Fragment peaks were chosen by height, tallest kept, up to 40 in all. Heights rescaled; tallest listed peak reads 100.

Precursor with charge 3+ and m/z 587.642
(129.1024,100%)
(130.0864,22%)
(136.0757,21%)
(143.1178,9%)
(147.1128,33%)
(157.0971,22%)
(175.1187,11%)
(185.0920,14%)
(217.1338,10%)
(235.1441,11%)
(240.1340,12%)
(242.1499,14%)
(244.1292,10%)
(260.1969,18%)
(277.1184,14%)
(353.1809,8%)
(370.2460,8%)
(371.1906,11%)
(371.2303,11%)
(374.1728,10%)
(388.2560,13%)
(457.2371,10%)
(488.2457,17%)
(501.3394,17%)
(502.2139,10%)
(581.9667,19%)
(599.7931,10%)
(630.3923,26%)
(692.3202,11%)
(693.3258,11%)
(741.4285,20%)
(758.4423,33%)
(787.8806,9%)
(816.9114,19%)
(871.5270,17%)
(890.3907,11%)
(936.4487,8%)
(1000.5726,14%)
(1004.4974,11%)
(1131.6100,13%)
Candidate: KDEEKMELQEIQLK
Probability correct: 0.50
Alternative assignments: KDEEKMEIQEIQLK (confidence 0.50)
The I/L forms fit the peaks equally well.
Fragment assignments for the first candidate:
(129.1024,100%) = y1-H2O
(130.0864,22%) = y1-NH3
(136.0757,21%) = n/a
(143.1178,9%) = n/a
(147.1128,33%) = y1
(157.0971,22%) = n/a
(175.1187,11%) = n/a
(185.0920,14%) = n/a
(217.1338,10%) = n/a
(235.1441,11%) = n/a
(240.1340,12%) = n/a
(242.1499,14%) = internal-LQ
(244.1292,10%) = b2
(260.1969,18%) = y2
(277.1184,14%) = n/a
(353.1809,8%) = internal-ELQ-H2O
(370.2460,8%) = y3-H2O
(371.1906,11%) = internal-ELQ
(371.2303,11%) = y3-NH3
(374.1728,10%) = internal-MEL
(388.2560,13%) = y3
(457.2371,10%) = n/a
(488.2457,17%) = n/a
(501.3394,17%) = y4
(502.2139,10%) = b4
(581.9667,19%) = parent-NH3 3+
(599.7931,10%) = n/a
(630.3923,26%) = n/a
(692.3202,11%) = n/a
(693.3258,11%) = n/a
(741.4285,20%) = n/a
(758.4423,33%) = y6
(787.8806,9%) = n/a
(816.9114,19%) = y13 2+
(871.5270,17%) = y7
(890.3907,11%) = b7
(936.4487,8%) = n/a
(1000.5726,14%) = y8
(1004.4974,11%) = n/a
(1131.6100,13%) = y9

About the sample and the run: Sample species: Homo sapiens. Sample details: material: saphenous vein tissue; clinical group: normal saphenous vein; extract: 4 M guanidine hydrochloride extract. Fragmentation type: HCD.